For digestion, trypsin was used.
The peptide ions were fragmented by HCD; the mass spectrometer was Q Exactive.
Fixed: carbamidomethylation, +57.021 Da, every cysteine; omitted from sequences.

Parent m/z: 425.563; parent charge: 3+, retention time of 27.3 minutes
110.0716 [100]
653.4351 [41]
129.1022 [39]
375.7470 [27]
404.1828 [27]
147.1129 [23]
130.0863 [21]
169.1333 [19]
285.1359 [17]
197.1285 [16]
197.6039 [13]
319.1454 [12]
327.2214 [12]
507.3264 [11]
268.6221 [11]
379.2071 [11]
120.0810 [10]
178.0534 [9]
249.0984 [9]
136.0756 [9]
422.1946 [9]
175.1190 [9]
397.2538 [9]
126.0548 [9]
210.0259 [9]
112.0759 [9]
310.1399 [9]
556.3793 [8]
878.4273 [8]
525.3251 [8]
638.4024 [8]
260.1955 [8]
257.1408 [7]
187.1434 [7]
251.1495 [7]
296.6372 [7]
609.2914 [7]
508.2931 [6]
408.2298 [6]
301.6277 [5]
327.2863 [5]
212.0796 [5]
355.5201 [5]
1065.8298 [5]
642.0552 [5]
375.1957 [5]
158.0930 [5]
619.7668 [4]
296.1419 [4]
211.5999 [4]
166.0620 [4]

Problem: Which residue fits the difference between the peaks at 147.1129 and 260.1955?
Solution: The step is 113.0826; leucine or isoleucine (L/I) has residue mass 113.0841 and matches it.

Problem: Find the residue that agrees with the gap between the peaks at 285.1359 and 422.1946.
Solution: The gap equals 137.0587 and corresponds to histidine (H), which has a residue mass of 137.0589.

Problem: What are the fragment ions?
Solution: 147.1129 is y(1) +K; 260.1955 is y(2) +L; 397.2538 is y(3) +H; 638.4024 is y(5) +LQ; 285.1359 is b(2) +HF; 422.1946 is b(3) +H; 211.5999 is b(3)++; 268.6221 is b(4)++ +N; 319.1454 is b(5)++ +T; 878.4273 is b(7) +LQ; 129.1022 is y(1)-H2O; 130.0863 is y(1)-NH3; 508.2931 is y(4)-NH3; 404.1828 is b(3)-H2O; 310.1399 is b(5)-H2O++; 257.1408 is a(2); 251.1495 is internal HL; 379.2071 is internal LQH; 110.0716 is immonium H; 120.0810 is immonium F

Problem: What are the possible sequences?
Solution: HFHNTLQHLK
Posterior probability: 99%
Not ruled out: n/a